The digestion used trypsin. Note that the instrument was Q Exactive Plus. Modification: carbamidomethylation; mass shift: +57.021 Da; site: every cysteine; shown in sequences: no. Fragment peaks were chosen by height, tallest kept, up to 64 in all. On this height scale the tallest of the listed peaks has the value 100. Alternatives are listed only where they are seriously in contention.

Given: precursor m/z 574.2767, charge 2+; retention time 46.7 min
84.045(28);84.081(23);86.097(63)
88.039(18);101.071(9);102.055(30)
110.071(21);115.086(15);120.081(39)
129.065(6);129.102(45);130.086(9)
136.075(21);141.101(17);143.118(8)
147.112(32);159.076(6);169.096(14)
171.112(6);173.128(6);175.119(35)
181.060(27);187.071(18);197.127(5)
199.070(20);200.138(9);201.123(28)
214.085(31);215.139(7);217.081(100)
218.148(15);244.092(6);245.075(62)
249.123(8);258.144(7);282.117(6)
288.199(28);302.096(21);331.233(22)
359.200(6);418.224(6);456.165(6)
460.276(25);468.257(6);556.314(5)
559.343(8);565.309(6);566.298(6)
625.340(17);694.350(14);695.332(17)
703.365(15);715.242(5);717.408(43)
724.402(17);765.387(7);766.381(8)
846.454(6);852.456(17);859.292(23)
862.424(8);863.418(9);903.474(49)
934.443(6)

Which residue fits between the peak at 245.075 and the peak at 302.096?
Here the gap is 57.021, a match for glycine (G) with its residue mass of 57.021.

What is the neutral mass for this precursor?
Multiplying (m/z − 1.00728) by 2 gives a neutral mass of 1146.539 Da.

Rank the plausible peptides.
{"DEGEGTVELAK": 0.99}

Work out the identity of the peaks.
147.112 is y1, 218.148 is y2, 331.233 is y3, 460.276 is y4, 559.343 is y5, 717.408 is y7, 846.454 is y8, 903.474 is y9, 245.075 is b2, 302.096 is b3, 129.102 is y1-H2O, 130.086 is y1-NH3, 200.138 is y2-H2O, 201.123 is y2-NH3, 88.039 is a1, 217.081 is a2, 159.076 is internal GT, 187.071 is internal EG, 244.092 is internal GEG, 258.144 is internal GTV, 84.045 is immonium E-H2O, 84.081 is immonium K-NH3, 86.097 is immonium L/I, 102.055 is immonium E

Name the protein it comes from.
Rho GTPase-activating protein 22 (Arhgap22, Q8BL80), residues 267 to 277.

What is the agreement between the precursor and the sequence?
The expected m/z is 574.2775, making the error -1.4 ppm.